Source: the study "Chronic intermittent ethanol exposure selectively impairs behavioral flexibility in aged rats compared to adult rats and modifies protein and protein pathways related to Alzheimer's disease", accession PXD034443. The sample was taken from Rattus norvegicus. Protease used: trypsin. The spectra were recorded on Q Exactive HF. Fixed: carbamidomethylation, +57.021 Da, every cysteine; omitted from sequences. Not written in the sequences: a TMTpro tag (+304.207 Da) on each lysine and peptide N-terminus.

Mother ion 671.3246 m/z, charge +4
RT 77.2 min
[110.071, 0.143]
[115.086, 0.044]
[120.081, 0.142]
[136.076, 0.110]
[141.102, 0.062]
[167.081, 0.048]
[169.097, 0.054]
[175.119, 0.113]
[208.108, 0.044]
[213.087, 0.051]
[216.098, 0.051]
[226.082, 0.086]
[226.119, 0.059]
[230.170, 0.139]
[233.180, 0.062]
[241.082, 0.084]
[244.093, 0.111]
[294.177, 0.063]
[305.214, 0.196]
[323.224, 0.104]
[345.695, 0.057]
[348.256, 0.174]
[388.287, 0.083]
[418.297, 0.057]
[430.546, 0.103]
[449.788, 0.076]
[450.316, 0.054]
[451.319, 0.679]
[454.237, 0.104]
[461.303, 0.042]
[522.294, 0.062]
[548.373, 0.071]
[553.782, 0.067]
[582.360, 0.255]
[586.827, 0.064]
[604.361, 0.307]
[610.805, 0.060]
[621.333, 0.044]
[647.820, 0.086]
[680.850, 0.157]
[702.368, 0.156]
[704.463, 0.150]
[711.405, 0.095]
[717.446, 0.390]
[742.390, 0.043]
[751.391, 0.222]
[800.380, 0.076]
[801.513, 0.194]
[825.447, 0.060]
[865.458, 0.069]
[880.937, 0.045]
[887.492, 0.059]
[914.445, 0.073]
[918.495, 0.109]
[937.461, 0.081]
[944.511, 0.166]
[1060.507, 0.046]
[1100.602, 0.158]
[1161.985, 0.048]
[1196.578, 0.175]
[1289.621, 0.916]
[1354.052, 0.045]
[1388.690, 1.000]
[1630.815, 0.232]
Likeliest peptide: NRDVEMGNS(+79.97)VIEENEMK [confident, 99%]
PTMs: phosphorylation on S9
Molecular formula: C95[13C]14H183N26[15N]4O41PS2
Error: +0.2 ppm
Matched intensity: 49%
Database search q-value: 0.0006
Organism: Rattus norvegicus
Neutral mass: 2681.269 Da
Interpreted peaks: 216.098 internal EN-28, 226.082 internal EN-18, 244.093 internal EN, 305.214 intact tag, 345.695 b3^2+, 451.319 y1, 553.782 b7^2+, 582.360 y2, 610.805 b8^2+, 711.405 y3, 751.391 b11-98^2+, 800.380 b11^2+, 825.447 y4, 918.495 b5, 937.461 y5-17, 1289.621 b9-98, 1388.690 b10-98, 1630.815 b12-98